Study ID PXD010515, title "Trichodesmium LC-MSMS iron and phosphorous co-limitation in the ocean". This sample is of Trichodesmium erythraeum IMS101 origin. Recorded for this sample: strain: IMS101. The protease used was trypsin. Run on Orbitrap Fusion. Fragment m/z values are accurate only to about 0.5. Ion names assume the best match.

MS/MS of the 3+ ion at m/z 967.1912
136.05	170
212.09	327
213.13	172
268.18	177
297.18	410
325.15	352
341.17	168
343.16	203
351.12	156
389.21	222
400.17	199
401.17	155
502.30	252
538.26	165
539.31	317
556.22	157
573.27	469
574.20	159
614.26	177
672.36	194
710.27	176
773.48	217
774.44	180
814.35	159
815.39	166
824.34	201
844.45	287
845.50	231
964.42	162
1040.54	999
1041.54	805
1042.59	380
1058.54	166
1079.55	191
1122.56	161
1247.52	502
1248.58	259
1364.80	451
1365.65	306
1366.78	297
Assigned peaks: 389.21 is y4; 502.30 is y5; 573.27 is y6; 672.36 is y7; 773.48 is y8; 844.45 is y9; 1040.54 is y11; 1364.80 is y15; 343.16 is b3; 400.17 is b4; 614.26 is b6; 351.12 is b7^2; 814.35 is b8; 556.22 is y6-NH3; 325.15 is b3-H2O; 136.05 is imm Y; 574.20 is y6 isotope; 1041.54 is y11 isotope; 1365.65 is y15 isotope
Shortlist:
* TLQGVDSLYSIVQMPGGIPVATVAIGNAK (probable)
Mods: none; Explained intensity: 54%; Species: Trichodesmium erythraeum; Precursor neutral mass: 2898.552 Da; Order not shown by the fragments: T1-Q3, V5-D6, Y9-M14, P15-I18, P19-V20, G26-K29